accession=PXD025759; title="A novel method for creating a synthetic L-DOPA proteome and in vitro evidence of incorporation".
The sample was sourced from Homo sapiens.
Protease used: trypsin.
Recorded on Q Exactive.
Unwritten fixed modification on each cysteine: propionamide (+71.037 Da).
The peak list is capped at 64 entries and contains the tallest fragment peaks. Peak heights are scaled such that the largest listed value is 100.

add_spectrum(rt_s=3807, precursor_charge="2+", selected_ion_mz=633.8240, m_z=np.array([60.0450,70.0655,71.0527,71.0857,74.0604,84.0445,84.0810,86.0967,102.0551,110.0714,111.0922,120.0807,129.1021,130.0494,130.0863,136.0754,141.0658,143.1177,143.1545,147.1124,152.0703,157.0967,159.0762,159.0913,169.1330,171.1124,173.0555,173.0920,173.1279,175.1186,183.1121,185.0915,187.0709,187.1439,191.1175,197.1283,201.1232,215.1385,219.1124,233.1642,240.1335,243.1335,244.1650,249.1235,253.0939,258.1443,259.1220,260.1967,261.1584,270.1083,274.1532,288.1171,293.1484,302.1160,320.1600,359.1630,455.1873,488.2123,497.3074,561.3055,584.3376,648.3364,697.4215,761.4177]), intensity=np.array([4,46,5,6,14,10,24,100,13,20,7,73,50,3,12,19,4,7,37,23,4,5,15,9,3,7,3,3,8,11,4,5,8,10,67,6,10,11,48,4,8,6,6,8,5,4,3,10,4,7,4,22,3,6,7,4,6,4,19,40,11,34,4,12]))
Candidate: AFTGEISPGM(ox)IK (high, 98%)
Formula: C56H91N13O18S
Bond coverage: 7 of 11
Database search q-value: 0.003
Source protein: Triosephosphate isomerase (TPI1, P60174)
Position in protein: 74-85
Protein's organism: Homo sapiens
Specificity: one end was not made by the enzyme
Peak assignments:
60.0450,imm(S)
70.0655,imm(P)
74.0604,imm(T)
84.0445,imm(E-H2O)
84.0810,imm(K-NH3)
86.0967,imm(L/I)
102.0551,imm(E)
120.0807,imm(F)
129.1021,y1-H2O
130.0863,y1-NH3
141.0658,int. TG-H2O
147.1124,y1
157.0967,int. SP-CO
159.0762,int. TG
173.1279,int. IS-CO
183.1121,int. IS-H2O
185.0915,int. SP
187.0709,int. GE
191.1175,a2
201.1232,int. IS
215.1385,int. EI-CO
219.1124,b2
243.1335,int. EI
249.1235,int. FT
260.1967,y2
270.1083,int. TGE-H2O
288.1171,int. TGE
302.1160,int. PGM(ox)
320.1600,b3
488.2123,b5-H2O
497.3074,y5-CH4SO
561.3055,y5
584.3376,y6-CH4SO
648.3364,y6
697.4215,y7-CH4SO
761.4177,y7